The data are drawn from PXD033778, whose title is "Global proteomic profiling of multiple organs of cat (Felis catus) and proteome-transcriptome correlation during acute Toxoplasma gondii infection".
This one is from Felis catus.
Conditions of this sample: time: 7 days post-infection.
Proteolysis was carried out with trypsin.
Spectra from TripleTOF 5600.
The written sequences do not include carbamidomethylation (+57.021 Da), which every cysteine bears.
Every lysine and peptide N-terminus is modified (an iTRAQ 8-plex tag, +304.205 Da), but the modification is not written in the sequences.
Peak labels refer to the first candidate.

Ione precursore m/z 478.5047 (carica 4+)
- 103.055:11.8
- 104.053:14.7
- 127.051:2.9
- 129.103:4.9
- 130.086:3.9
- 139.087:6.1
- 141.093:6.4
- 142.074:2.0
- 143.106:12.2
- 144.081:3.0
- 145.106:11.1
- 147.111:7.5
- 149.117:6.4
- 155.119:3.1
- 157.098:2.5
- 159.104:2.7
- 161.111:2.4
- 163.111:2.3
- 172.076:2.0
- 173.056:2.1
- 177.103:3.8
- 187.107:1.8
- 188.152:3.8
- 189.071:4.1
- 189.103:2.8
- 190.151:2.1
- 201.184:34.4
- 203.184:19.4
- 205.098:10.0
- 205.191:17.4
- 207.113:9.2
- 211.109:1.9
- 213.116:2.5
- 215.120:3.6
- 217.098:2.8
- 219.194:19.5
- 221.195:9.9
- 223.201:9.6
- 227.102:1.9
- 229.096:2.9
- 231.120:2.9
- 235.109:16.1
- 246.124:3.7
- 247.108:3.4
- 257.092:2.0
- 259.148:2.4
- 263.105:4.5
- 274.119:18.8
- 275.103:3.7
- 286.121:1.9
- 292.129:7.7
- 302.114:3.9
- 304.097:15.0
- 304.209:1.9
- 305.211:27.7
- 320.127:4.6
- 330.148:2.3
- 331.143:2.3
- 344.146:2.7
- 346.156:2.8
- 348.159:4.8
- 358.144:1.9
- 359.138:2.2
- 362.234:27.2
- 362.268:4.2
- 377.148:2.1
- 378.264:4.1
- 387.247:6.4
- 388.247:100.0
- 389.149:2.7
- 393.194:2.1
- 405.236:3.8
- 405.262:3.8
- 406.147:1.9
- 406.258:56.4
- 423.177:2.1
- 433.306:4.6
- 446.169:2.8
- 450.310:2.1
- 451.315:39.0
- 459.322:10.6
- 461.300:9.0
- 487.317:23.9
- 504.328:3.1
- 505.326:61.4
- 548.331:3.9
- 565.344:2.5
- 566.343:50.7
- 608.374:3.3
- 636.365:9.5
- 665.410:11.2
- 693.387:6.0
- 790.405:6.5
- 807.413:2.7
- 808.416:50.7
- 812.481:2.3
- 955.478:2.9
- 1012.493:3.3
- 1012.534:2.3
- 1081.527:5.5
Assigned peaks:
imm. M 104.053
int. FGS-H2O 274.119
int. FGS 292.129
intact tag 305.211
a1 378.264
b1 406.258
y1-H2O 433.306
y1 451.315
b2-H2O 487.317
b2 505.326
y2-H2O 548.331
y2 566.343
a3 608.374
b3 636.365
y3 665.410
b4 693.387
b5-H2O 790.405
b5 808.416
y4 812.481
b6 955.478
b7 1012.493
b8-H2O 1081.527
Peptide call: TVMGDFGSFVDK
Chance of being right: 0.99
Mods: only the fixed ones; Chemical formula: C72[13C]14H135N19[15N]2O25S; Calculated monoisotopic mass: 1910.0069 Da; Mass error: -9.0 ppm; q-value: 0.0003; Protein: Albumin (ALB, P49064); Species: Felis catus; Precursor neutral mass: 1909.990 Da; Residues whose order the peaks leave open: none